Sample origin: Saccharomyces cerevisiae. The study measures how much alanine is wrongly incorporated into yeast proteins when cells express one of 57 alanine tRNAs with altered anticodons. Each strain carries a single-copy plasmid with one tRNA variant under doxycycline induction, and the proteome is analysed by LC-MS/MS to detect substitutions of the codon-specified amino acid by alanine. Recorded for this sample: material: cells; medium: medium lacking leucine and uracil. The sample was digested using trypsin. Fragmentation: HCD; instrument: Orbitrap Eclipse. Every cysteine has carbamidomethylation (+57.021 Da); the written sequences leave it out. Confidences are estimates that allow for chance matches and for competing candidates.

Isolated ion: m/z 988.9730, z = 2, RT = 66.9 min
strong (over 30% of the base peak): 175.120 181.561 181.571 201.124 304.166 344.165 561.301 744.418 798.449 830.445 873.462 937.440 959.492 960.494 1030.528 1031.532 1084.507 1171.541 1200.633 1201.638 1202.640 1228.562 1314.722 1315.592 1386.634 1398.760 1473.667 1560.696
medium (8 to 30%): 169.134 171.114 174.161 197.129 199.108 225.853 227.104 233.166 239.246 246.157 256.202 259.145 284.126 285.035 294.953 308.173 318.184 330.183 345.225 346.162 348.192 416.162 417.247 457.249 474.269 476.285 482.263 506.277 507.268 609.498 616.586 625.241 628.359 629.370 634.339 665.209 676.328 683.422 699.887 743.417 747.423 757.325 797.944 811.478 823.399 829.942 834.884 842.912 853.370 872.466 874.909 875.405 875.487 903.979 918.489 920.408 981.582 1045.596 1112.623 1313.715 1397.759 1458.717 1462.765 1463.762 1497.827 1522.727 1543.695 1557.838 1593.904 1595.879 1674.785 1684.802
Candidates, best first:
1) GVFLSSASGSFNFDSK[Acetyl]ER | 0.90
2) GVFLSSASGSFNFDSEK[Acetyl]R | 0.05
PTMs: acetylation on K16
Formula: C87H129N23O30
Calculated mass: 1975.9276 Da
Mass error: +2.0 ppm
Intensity explained: 29%
Bond coverage: 14 of 17
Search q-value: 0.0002
Protein: Pro-apoptotic serine protease NMA111 (NMA111, P53920)
Taxon: Saccharomyces cerevisiae
Precursor neutral mass: 1975.931 Da
Order taken from the database: G1-F3, K16-E17
Fragment assignments under the best match: y1 = 175.120, y3 = 474.269, y4 = 561.301, y5 = 676.328, y6 = 823.399, y7 = 937.440, y8 = 1084.507, y9 = 1171.541, y10 = 1228.562, y11 = 1315.592, y12 = 1386.634, y13 = 1473.667, y14 = 1560.696, b3 = 304.166, b4 = 417.247, y7-NH3 = 920.408, internal-FLS-H2O = 330.183, internal-FLS = 348.192